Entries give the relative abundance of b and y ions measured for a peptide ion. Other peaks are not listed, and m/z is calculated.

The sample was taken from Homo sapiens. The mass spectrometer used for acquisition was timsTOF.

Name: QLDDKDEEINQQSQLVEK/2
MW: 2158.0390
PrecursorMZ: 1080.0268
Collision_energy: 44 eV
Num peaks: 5
375.2238 85 y3
472.2038 47 b4
488.3079 92 y4
1073.5586 41 y9
1086.4950 100 b9

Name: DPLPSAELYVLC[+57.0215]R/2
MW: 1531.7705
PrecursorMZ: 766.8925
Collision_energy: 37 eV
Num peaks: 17
213.0870 82 b2
326.1711 34 b3
335.1496 39 y2
423.2238 100 b4
448.2337 31 y3
547.3021 44 y4
581.2930 34 b6
710.3356 54 b7
710.3654 45 y5
823.4196 73 b8
823.4495 67 y6
952.4921 80 y7
1023.5292 27 y8
1085.5514 17 b10
1110.5612 60 y9
1207.6140 73 y10
1320.6980 30 y11

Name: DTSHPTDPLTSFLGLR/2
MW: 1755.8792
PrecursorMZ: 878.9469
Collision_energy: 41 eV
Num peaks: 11
441.1729 100 b4
458.3085 41 y4
538.2256 24 b5
639.2733 59 b6
754.3002 57 b7
1003.5935 87 y9
1065.4847 22 b10
1118.6205 82 y10
1219.6681 46 y11
1316.7208 80 y12
1412.6692 43 b13

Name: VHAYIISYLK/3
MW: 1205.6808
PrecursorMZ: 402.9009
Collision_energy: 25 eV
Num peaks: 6
260.1969 20 y2
308.1717 49 b3
471.2350 100 b4
510.2922 75 y4
584.3191 71 b5
623.3763 29 y5

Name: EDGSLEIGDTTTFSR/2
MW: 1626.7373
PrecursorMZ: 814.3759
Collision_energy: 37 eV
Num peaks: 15
389.1303 73 b4
409.2194 66 y3
502.2144 46 b5
510.2671 54 y4
611.3148 54 y5
631.2570 85 b6
712.3624 73 y6
744.3410 36 b7
801.3625 29 b8
827.3894 39 y7
884.4108 100 y8
997.4949 50 y9
1126.5375 18 y10
1383.6750 27 y13
1453.6329 25 b14

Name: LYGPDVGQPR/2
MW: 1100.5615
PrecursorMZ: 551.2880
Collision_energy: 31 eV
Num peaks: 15
272.1717 9 y2
277.1547 12 b2
334.1761 9 b3
400.2303 8 y3
431.2289 2 b4
457.2518 57 y4
546.2559 5 b5
556.3202 14 y5
645.3243 2 b6
671.3471 27 y6
768.3999 25 y7
825.4213 100 y8
830.4043 4 b8
927.4570 2 b9
988.4847 8 y9

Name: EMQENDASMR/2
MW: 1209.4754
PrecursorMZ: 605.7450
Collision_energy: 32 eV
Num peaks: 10
261.0904 21 b2
306.1594 26 y2
389.1489 7 b3
393.1915 35 y3
464.2286 79 y4
518.1915 9 b4
579.2555 60 y5
693.2985 84 y6
822.3411 100 y7
950.3996 64 y8

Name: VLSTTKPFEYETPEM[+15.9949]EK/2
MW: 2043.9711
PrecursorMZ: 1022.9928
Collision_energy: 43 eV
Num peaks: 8
423.1908 100 y3
502.2871 68 b5
630.3821 100 b6
649.2861 84 y5
727.4349 46 b7
750.3339 56 y6
1042.4397 38 y8
1644.7462 30 y13

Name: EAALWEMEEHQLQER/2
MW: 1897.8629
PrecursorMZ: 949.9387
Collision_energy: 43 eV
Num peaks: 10
272.1241 65 b3
545.3042 28 y4
673.3628 52 y5
700.3301 55 b6
810.4217 40 y6
939.4643 73 y7
1068.5068 35 y8
1199.5474 71 y9
1226.5146 56 b10
1328.5900 100 y10

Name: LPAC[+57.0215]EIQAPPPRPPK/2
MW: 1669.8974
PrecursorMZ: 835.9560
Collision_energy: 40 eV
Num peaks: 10
571.2545 18 b5
594.3722 45 y5
684.3385 28 b6
691.4250 24 y6
788.4777 100 y7
812.3971 37 b7
883.4342 34 b8
980.4870 30 b9
987.5734 24 y9
1100.6575 54 y10

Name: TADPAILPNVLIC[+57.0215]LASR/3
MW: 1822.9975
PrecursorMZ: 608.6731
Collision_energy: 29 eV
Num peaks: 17
333.1881 62 y3
385.1718 49 b4
416.7391 60 y7^2
446.2722 40 y4
456.2089 17 b5
569.2930 43 b6
571.8212 100 y10^2
606.3028 58 y5
628.3632 71 y11^2
682.3770 64 b7
719.3868 48 y6
832.4709 30 y7
893.4727 40 b9
931.5394 50 y8
992.5411 39 b10
1045.5823 20 y9
1142.6350 46 y10